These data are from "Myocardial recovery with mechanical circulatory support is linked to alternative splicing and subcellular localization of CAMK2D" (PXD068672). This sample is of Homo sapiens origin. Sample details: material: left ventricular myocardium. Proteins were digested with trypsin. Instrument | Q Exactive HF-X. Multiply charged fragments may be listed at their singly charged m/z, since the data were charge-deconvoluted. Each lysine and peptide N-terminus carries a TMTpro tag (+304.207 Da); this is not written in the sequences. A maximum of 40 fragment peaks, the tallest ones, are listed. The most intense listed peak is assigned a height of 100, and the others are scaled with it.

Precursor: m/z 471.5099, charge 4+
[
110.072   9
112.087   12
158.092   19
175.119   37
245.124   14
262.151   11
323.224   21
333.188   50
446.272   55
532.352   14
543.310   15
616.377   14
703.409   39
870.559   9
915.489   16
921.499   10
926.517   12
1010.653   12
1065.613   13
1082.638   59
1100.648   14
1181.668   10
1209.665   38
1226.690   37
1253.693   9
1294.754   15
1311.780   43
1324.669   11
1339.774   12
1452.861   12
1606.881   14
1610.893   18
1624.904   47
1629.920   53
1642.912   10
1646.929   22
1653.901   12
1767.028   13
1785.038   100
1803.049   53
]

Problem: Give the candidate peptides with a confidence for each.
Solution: ARLS[Phospho]RPDSGILASR
Chance of being right: 99%

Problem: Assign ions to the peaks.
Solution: 112.087 is imm R-NH3, 158.092 is y1-NH3, 175.119 is y1, 245.124 is y2-NH3, 262.151 is y2, 323.224 is b3++, 333.188 is y3, 446.272 is y4, 532.352 is b2, 616.377 is y6, 703.409 is y7, 870.559 is b5-H3PO4, 915.489 is y9, 1082.638 is b7-H3PO4, 1226.690 is b9-H3PO4, 1253.693 is y12-H3PO4, 1324.669 is b9, 1339.774 is b10-H3PO4, 1452.861 is b11-H3PO4